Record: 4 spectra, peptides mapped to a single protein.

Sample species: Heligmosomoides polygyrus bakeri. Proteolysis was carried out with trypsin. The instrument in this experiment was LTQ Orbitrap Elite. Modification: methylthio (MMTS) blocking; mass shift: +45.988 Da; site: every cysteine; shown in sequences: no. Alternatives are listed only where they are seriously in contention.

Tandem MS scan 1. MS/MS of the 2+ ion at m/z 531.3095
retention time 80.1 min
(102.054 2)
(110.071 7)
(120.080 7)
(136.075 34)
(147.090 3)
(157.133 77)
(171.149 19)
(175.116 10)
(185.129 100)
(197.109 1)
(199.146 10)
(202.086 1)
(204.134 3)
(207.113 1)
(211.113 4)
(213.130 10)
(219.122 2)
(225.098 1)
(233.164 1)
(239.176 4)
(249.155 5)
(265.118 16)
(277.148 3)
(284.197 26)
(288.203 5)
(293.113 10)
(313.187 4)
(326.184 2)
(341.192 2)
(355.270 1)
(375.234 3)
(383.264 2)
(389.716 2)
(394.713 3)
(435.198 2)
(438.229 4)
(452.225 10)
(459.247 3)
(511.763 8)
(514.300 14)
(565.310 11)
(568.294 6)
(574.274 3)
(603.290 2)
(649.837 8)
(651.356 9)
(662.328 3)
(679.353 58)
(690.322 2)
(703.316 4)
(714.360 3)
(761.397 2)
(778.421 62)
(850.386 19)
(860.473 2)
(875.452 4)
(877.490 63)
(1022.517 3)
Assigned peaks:
136.075,imm(Y)
157.133,a2
171.149,VV-CO internal
175.116,y1
185.129,b2
199.146,VV internal
284.197,b3
313.187,VVN internal
355.270,a4
383.264,b4
389.716,y6^2
435.198,y3-NH3
452.225,y3
565.310,y4
662.328,y5-NH3
679.353,y5
761.397,y6-NH3
778.421,y6
877.490,y7
Peptide call: AIVVNINYR 0.99

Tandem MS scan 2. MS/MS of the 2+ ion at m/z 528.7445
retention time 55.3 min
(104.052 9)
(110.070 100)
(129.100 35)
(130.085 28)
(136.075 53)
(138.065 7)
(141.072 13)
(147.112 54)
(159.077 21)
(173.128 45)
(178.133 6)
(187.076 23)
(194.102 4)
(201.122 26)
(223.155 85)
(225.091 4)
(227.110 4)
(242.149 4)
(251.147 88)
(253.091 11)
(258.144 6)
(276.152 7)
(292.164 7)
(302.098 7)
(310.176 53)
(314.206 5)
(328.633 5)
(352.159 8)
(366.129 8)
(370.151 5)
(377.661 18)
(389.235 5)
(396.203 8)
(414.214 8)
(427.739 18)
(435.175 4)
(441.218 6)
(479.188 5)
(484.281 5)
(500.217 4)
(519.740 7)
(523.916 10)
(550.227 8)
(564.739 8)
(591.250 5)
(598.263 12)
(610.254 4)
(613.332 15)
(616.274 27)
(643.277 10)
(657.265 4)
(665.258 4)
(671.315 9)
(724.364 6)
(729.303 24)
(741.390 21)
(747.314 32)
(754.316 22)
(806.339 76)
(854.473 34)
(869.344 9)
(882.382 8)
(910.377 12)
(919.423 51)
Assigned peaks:
104.052,imm(M)
110.070,imm(H)
130.085,y1-NH3
136.075,imm(Y)
147.112,y1
223.155,a2
251.147,b2
292.164,y2-H2O
310.176,y2
366.129,YDS internal
396.203,b3-H2O
414.214,b3
441.218,y3
519.740,precursor-H2O^2
598.263,b5-H2O
616.274,b5
643.277,y5
729.303,b6-H2O
747.314,b6
806.339,y6
882.382,a7
910.377,b7
919.423,y7
Peptide call: HLYDSMYK 0.99

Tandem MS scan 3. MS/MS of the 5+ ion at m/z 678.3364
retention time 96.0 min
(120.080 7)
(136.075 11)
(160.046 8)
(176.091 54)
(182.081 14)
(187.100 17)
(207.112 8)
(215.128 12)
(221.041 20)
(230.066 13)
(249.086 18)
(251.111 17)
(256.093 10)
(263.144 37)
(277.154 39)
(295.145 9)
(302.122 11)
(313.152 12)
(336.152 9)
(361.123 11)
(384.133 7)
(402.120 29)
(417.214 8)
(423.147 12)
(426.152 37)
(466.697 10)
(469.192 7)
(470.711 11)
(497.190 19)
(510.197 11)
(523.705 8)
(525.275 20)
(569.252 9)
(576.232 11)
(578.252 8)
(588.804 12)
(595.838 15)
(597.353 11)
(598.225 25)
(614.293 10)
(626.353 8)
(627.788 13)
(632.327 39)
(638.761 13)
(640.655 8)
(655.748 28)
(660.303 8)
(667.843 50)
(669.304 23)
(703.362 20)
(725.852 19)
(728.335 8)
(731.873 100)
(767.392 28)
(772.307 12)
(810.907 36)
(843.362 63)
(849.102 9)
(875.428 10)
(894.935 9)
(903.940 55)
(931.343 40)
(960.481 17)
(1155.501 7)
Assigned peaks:
120.080,imm(F)
263.144,y5^2
313.152,PSQ internal
470.711,b9^2
525.275,y5
569.252,b11-H2O^2
578.252,b11^2
588.804,y12^2
614.293,b5
626.353,PSQVTL internal
627.788,b12^2
632.327,y13^2
640.655,y21^3
667.843,y14^2
669.304,b13-H2O^2
703.362,y15^2
725.852,b14-H2O^2
728.335,b7
731.873,y16^2
767.392,y17^2
810.907,y18^2
843.362,b8
849.102,y27^3
875.428,y19^2
894.935,y20-H2O^2
903.940,y20^2
960.481,y21^2
1155.501,b11
Peptide call: HIESFGGDPSQVTLIGESAGAASATSHLAAPGSHK 0.99

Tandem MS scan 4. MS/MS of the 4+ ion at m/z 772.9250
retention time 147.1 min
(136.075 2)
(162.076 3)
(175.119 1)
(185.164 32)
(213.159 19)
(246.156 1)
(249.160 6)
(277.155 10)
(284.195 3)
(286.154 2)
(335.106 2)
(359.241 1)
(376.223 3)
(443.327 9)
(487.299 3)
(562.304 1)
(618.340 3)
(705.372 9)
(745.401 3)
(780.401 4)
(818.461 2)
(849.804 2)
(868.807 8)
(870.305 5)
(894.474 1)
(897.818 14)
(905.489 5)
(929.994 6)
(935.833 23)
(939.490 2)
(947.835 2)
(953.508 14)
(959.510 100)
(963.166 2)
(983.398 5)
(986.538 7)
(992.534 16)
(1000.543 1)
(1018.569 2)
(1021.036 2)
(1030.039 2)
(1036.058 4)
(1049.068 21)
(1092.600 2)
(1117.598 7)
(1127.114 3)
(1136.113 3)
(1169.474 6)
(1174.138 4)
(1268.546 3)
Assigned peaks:
175.119,y1
185.164,a2
213.159,b2
246.156,y2
284.195,b3
359.241,y3
487.299,y4
618.340,y5
705.372,y6
745.401,y20^3
818.461,y7
849.804,y23^3
868.807,y24^3
897.818,y25^3
905.489,y8
935.833,y26^3
959.510,y27^3
1000.543,y18^2
1018.569,y9
1036.058,b20^2
1049.068,y19^2
1092.600,b21^2
1117.598,y20^2
1127.114,b22-H2O^2
1136.113,b22^2
1174.138,y21^2
Peptide call: IVANSGSILHPWATRPAEAVLSLSMQLAR 0.99

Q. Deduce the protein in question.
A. Carboxylic ester hydrolase (ACE-1, F6LW93).

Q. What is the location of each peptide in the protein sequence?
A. AIVVNINYR (161-169), HIESFGGDPSQVTLIGESAGAASATSHLAAPGSHK (203-237), IVANSGSILHPWATRPAEAVLSLSMQLAR (242-270), HLYDSMYK (329-336).

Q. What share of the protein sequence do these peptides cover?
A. 14% of the sequence (81 out of 580 residues).